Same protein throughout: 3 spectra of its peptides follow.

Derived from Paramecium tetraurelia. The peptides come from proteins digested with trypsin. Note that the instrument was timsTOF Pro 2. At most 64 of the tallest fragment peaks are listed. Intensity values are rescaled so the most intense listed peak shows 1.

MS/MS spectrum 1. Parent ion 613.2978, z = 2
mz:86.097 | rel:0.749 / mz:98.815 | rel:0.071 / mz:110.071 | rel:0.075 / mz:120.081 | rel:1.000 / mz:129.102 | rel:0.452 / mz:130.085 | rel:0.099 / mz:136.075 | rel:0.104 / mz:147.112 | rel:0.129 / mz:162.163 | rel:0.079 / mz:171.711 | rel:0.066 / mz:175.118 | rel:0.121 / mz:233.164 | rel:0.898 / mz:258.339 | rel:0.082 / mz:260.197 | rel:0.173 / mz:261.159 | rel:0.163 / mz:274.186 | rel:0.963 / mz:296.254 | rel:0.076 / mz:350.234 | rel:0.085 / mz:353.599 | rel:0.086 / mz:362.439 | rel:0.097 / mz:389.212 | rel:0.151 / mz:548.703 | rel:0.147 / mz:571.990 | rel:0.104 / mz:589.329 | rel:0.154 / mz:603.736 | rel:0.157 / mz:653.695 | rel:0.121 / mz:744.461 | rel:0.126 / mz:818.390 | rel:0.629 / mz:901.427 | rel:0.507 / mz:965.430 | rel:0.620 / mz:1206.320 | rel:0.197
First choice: FLM[+15.9949]DNSIDVR, 99%
Assigned peaks: 86.097 [L/I immonium] | 120.081 [F immonium] | 175.118 [y1] | 233.164 [a2] | 261.159 [b2] | 274.186 [y2] | 389.212 [y3] | 589.329 [y5] | 818.390 [y7] | 965.430 [y8]

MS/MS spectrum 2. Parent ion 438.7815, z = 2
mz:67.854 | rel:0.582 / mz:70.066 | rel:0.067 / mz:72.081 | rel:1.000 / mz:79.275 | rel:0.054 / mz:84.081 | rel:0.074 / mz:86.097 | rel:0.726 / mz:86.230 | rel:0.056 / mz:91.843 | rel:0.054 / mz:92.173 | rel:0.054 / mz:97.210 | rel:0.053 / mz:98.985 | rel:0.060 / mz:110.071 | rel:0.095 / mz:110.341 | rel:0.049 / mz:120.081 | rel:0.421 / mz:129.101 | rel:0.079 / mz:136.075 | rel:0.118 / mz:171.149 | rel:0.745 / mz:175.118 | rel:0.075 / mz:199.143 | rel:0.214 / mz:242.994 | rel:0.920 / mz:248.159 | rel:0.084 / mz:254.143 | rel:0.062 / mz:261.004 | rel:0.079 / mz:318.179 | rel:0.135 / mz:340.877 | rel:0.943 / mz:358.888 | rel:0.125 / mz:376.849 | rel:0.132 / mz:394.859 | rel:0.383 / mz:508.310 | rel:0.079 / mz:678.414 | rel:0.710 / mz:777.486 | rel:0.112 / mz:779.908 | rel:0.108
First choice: VVGIFLTK, 98%
Assigned peaks: 72.081 [V immonium] | 84.081 [K-NH3 immonium] | 86.097 [L/I immonium] | 120.081 [F immonium] | 129.101 [y1-H2O] | 171.149 [a2] | 199.143 [b2] | 248.159 [y2] | 318.179 [internal GIF] | 508.310 [y4] | 678.414 [y6] | 777.486 [y7]

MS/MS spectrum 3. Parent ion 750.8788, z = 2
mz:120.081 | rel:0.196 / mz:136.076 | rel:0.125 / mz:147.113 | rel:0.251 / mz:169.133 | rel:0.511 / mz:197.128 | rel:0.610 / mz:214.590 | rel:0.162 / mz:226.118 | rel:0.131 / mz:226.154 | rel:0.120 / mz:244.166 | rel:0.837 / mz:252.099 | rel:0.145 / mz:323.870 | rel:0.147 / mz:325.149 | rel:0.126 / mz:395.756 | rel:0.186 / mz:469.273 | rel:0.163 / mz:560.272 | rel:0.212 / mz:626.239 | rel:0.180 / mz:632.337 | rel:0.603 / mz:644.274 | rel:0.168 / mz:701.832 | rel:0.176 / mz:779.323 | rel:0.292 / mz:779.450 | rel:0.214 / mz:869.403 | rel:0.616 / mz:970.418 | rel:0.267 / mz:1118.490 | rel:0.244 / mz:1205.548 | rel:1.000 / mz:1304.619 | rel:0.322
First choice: VPVGQC[+57.0215]IDYPQPK, 99%
Assigned peaks: 136.076 [Y immonium] | 147.113 [y1] | 169.133 [a2] | 197.128 [b2] | 226.118 [internal PQ] | 226.154 [y2-H2O] | 244.166 [y2] | 469.273 [y4] | 632.337 [y5] | 869.403 [b8] | 1205.548 [y10] | 1304.619 [y11]

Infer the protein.
Poly [ADP-ribose] polymerase (GSPATT00033484001, A0BYL4).